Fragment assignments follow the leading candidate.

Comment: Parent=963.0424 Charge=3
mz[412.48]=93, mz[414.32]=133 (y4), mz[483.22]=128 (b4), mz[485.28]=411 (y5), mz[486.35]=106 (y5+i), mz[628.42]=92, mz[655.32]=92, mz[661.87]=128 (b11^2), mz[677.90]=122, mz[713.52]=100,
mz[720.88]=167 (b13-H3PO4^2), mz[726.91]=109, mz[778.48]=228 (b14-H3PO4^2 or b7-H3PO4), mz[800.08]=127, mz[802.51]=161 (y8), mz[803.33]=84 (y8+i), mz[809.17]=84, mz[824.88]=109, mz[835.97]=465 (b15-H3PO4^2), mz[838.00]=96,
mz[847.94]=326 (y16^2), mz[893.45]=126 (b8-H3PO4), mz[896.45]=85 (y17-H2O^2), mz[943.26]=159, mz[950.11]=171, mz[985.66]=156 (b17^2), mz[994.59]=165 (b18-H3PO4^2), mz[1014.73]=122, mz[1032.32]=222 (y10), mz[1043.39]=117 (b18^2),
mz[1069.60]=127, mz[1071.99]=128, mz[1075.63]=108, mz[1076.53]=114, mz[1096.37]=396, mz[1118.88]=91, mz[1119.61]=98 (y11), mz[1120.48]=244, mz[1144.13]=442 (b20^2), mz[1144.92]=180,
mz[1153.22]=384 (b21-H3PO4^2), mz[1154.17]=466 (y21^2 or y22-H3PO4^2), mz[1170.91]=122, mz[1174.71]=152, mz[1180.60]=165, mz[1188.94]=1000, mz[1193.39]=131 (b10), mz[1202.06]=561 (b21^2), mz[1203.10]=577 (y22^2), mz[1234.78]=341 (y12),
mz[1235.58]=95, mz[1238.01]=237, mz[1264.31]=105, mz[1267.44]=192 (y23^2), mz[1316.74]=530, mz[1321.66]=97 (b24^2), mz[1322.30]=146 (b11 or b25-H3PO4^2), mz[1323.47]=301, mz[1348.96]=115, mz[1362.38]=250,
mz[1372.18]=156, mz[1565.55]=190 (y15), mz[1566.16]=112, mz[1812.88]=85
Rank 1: KKPEPES(ph)DSDEESDDSDDSDDAPAVK [50%]; alternatively KKPEPESDS(ph)DEESDDSDDSDDAPAVK [40%]; alternatively KKPEPESDSDEES(ph)DDSDDSDDAPAVK [5%]
Localization is not certain.

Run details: The sample: organism: Chlamydomonas reinhardtii; material: cells; medium: photoautotrophic, nitrogen-deficient, air with 5% CO2. Enzyme used for proteolysis: trypsin. MS/MS acquired on LTQ Orbitrap. Low-resolution MS/MS; allow 0.5 m/z on fragment masses.